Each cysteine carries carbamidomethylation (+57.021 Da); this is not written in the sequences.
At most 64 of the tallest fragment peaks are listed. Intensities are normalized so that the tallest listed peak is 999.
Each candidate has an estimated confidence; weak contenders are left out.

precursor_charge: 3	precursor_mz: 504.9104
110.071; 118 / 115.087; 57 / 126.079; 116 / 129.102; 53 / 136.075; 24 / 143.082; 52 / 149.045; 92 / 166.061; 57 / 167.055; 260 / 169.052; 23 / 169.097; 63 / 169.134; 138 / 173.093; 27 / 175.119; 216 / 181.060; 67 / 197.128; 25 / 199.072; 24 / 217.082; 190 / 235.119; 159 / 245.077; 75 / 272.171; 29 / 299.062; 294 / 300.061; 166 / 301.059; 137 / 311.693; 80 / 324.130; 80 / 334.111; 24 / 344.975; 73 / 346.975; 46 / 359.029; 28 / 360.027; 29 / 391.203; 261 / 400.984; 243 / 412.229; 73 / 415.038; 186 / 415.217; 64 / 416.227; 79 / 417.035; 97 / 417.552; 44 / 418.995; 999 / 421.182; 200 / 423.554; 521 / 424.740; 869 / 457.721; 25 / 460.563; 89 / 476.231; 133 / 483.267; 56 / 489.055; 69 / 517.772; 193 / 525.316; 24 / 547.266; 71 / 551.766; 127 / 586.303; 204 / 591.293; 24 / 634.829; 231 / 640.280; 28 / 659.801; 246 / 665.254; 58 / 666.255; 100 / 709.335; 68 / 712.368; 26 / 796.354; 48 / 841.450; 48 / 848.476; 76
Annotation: 175.12 = y1 +R; 311.69 = y4++ +KYR; 848.48 = y6 +PE; 424.74 = y6++; 517.77 = y8++ +AD; 586.30 = y9++ +H; 391.20 = y9+++; 634.83 = y10++ +P; 423.55 = y10+++; 245.08 = b2 +DE; 665.25 = b6; 416.23 = y6-NH3++; 217.08 = a2; 324.13 = int. HAD; 421.18 = int. PHAD; 110.07 = H immonium; 136.08 = Y immonium
Sequence: DEPHADPEKYRR (prob. 0.99)
Mods: none
Molecular formula: C64H97N21O22
Calculated monoisotopic mass: 1511.7117 Da
Intensity explained: 41%
Bond coverage: 6 of 11
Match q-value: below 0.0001
Species: Frankia alni
Measured neutral mass: 1511.709 Da

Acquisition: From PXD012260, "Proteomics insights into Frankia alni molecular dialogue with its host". Organism(s): Frankia alni ACN14a. Experimental condition: strain: ACN14a. Enzyme: trypsin. The instrument was Q Exactive.